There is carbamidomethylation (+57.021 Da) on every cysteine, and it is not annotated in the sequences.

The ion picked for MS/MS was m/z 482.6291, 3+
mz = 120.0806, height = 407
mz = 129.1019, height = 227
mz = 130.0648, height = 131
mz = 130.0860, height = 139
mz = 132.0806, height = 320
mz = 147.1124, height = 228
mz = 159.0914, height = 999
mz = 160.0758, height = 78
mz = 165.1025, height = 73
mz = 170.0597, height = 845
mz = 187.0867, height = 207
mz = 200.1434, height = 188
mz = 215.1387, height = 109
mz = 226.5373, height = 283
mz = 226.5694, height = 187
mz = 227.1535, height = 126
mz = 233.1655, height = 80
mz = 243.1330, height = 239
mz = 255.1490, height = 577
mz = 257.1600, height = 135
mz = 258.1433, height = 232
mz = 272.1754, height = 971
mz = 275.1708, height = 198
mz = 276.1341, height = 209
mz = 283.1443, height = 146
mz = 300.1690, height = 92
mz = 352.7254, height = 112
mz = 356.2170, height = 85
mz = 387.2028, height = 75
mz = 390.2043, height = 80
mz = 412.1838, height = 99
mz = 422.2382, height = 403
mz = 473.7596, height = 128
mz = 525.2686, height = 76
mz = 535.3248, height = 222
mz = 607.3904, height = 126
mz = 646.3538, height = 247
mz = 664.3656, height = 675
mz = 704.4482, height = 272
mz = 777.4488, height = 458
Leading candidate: VETLSLVPPIIHK
Chance of being right: 0.65
Measured neutral mass: 1444.865 Da
Marked peaks:
mz = 120.0806, height = 407, assignment = ?
mz = 129.1019, height = 227, assignment = y1-H2O+
mz = 130.0648, height = 131, assignment = ?
mz = 130.0860, height = 139, assignment = y1-NH3+
mz = 132.0806, height = 320, assignment = ?
mz = 147.1124, height = 228, assignment = y1+
mz = 159.0914, height = 999, assignment = ?
mz = 160.0758, height = 78, assignment = ?
mz = 165.1025, height = 73, assignment = ?
mz = 170.0597, height = 845, assignment = ?
mz = 187.0867, height = 207, assignment = ?
mz = 200.1434, height = 188, assignment = ?
mz = 215.1387, height = 109, assignment = ?
mz = 226.5373, height = 283, assignment = ?
mz = 226.5694, height = 187, assignment = ?
mz = 227.1535, height = 126, assignment = ?
mz = 233.1655, height = 80, assignment = ?
mz = 243.1330, height = 239, assignment = ?
mz = 255.1490, height = 577, assignment = ?
mz = 257.1600, height = 135, assignment = ?
mz = 258.1433, height = 232, assignment = ?
mz = 272.1754, height = 971, assignment = ?
mz = 275.1708, height = 198, assignment = ?
mz = 276.1341, height = 209, assignment = ?
mz = 283.1443, height = 146, assignment = ?
mz = 300.1690, height = 92, assignment = ?
mz = 352.7254, height = 112, assignment = y6++
mz = 356.2170, height = 85, assignment = ?
mz = 387.2028, height = 75, assignment = ?
mz = 390.2043, height = 80, assignment = ?
mz = 412.1838, height = 99, assignment = ?
mz = 422.2382, height = 403, assignment = ?
mz = 473.7596, height = 128, assignment = ?
mz = 525.2686, height = 76, assignment = ?
mz = 535.3248, height = 222, assignment = ?
mz = 607.3904, height = 126, assignment = y5+
mz = 646.3538, height = 247, assignment = ?
mz = 664.3656, height = 675, assignment = ?
mz = 704.4482, height = 272, assignment = y6+
mz = 777.4488, height = 458, assignment = ?

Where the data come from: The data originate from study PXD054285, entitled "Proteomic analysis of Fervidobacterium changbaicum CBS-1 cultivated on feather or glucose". Species: Fervidobacterium changbaicum. Recorded for this sample: strain: CBS-1; genome: CP026721. Digestion enzyme: trypsin. The instrument was Orbitrap Exploris 480.